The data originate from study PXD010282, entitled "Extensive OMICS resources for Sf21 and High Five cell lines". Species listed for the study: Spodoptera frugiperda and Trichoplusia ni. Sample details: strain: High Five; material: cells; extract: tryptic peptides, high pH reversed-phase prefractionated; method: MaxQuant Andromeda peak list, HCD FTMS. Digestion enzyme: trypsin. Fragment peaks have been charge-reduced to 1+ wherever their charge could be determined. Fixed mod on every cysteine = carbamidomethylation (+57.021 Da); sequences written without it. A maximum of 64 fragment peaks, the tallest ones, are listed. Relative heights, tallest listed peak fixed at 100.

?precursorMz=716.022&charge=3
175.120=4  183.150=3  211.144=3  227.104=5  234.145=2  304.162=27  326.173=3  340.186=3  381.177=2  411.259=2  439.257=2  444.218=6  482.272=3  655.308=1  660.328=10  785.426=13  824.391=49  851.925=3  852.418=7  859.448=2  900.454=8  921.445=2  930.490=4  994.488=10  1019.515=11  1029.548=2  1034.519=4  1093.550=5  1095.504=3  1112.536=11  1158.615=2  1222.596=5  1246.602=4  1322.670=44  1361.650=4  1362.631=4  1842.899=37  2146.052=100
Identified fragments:
m/z 175.120: y(1)
m/z 183.150: int PL-CO
m/z 211.144: int PL
m/z 304.162: y(2)
m/z 326.173: int DPL
m/z 381.177: int PPAD
m/z 444.218: b(4)
m/z 482.272: int DLPR
m/z 785.426: y(6)
m/z 824.391: b(8)
m/z 851.925: y(15)++
m/z 900.454: y(7)
m/z 921.445: b(9)
m/z 994.488: y(17)++
m/z 1034.519: b(10)
m/z 1095.504: y(9)-NH3
m/z 1112.536: y(9)
m/z 1246.602: b(12)
m/z 1322.670: y(11)
m/z 1842.899: b(17)
m/z 2146.052: parent
Ranked matches:
- SAERPPADPLPDDLPRDER - very strong
Modified residues: none
Elemental formula: C90H144N28O33
Explained intensity: 83%
Cleavages seen: 9 of 18
Source protein: Eukaryotic translation initiation factor 4B (LOC113503740, A0A7E5WMP7)
Residues: 518-536
Organism: Trichoplusia ni
Measured neutral mass: 2145.044 Da
Order not shown by the fragments: S1-A2, E3-R4, P5-D8, P11-D12, L14-D17